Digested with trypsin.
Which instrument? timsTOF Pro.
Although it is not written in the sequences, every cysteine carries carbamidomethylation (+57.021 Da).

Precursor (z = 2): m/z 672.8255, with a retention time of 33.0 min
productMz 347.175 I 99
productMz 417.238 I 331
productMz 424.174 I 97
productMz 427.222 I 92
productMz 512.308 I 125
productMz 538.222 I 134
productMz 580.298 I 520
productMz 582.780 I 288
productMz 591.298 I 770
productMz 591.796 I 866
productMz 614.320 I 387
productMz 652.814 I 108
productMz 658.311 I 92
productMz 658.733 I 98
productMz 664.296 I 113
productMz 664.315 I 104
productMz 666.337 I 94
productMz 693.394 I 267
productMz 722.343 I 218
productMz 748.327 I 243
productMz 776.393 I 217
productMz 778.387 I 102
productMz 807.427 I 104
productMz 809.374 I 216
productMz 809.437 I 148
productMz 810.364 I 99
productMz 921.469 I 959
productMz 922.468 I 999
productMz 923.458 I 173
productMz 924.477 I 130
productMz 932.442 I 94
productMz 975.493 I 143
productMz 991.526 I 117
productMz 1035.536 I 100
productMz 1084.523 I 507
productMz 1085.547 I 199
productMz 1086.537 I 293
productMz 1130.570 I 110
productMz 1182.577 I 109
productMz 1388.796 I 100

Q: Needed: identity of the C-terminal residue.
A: R = arginine.

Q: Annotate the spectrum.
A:
y(3)+: 417.238
y(4)+: 580.298
y(5)+: 693.394
y(6)+: 807.427
y(7)+: 921.469
y(8)+: 1084.523
y(9)++: 591.298
b(3)+: 424.174
b(4)+: 538.222
y(9)-NH3++: 582.780
b(6)-NH3+: 748.327
precursor-NH3++: 664.315
y(9)++ M+1: 591.796
y(7)+ M+1: 922.468

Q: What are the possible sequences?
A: YPYNNLYLER, probability 0.99